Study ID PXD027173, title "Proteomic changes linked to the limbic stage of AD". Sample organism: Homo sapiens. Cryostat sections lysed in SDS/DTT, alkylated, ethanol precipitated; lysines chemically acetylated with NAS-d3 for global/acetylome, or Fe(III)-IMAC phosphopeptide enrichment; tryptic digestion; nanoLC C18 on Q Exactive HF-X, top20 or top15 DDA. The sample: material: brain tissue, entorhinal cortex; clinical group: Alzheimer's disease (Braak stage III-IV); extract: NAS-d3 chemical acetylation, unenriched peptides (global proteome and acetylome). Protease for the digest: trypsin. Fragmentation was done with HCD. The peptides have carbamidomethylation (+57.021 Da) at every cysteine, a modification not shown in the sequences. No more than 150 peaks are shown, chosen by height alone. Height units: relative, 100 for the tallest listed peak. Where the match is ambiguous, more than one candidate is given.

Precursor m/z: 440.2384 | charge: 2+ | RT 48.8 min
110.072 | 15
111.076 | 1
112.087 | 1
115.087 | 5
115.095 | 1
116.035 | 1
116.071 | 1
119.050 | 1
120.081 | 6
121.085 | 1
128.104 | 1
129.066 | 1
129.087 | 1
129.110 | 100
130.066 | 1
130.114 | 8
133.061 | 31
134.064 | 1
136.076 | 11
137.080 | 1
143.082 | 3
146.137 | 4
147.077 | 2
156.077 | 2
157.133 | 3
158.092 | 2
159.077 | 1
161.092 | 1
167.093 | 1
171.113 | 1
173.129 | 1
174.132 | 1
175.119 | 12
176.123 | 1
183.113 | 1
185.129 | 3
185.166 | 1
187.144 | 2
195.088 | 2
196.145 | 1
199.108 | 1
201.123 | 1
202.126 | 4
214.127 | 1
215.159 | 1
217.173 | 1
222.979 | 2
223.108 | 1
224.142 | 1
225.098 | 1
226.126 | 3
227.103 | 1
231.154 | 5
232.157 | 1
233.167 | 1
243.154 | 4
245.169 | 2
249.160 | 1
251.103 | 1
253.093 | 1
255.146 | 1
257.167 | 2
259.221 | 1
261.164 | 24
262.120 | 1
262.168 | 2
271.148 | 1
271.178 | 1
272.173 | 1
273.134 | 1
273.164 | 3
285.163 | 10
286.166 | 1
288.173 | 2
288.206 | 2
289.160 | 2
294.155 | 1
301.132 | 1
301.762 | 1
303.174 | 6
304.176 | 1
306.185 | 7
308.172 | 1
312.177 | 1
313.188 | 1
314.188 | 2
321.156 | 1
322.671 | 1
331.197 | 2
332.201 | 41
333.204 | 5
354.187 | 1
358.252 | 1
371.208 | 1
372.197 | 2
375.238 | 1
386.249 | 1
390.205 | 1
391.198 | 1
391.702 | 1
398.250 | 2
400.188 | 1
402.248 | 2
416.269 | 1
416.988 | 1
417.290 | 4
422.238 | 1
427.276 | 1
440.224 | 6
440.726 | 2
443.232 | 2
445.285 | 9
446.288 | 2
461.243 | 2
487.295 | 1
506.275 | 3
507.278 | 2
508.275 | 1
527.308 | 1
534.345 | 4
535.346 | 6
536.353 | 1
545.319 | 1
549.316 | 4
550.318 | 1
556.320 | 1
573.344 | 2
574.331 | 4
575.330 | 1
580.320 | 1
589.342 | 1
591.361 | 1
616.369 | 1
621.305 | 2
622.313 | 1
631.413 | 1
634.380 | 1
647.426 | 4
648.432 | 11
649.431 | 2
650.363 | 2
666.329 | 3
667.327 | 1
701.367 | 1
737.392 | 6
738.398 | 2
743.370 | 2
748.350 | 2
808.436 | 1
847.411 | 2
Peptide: AASTFNIR (very likely)
Modifications: none; Formula: C38H62N12O12; Calculated mass: 878.4610 Da; Precursor mass error: +1.4 ppm; Explained intensity: 10%; Backbone bonds with an ion: 7 of 7; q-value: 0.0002; From protein: Seizure 6-like protein (SEZ6L, Q9BYH1); Position in protein: 551-558; Precursor neutral mass: 878.462 Da
Ion assignments: 175.119: y1, 737.392: y6, 120.081: imm F, 115.087: a2, 549.316: y4, 143.082: b2, 158.092: y1-NH3, 738.398: y6 13C, 650.363: y5, 402.248: y3, 288.206: y2, 112.087: imm R-NH3, 176.123: y1 13C, 550.318: y4 13C, 121.085: imm F 13C, 271.178: y2-NH3, 808.436: y7